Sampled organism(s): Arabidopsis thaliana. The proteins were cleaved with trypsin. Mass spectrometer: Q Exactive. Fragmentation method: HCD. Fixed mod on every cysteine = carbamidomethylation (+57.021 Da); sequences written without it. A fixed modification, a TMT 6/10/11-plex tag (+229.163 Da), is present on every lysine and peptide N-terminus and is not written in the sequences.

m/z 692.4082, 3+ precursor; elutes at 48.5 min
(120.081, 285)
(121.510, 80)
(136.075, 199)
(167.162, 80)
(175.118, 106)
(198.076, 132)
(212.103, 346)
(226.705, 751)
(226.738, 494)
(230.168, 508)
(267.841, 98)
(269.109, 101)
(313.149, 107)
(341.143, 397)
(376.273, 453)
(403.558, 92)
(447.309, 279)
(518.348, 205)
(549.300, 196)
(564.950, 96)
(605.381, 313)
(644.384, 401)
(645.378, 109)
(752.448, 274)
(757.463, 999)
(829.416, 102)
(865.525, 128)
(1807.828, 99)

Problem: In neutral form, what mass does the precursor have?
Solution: 2074.203 Da, which is the difference m/z − 1.00728 multiplied by 3.

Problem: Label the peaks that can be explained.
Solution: F immonium = 120.081, int. PN = 212.103, intact tag = 230.168, int. PNE = 341.143, y1 = 376.273, y2 = 447.309, y3 = 518.348, y4 = 605.381, b4 = 644.384, b4+i = 645.378, y5 = 752.448, b5 = 757.463, y6 = 865.525

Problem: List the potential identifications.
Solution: VTVDLPNELLFSAAK
Estimated confidence: confident

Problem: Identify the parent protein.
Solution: glucan endo-1,3-beta-D-glucosidase (Q9SHZ2), residues 74 to 88 (shared; other genes: 4).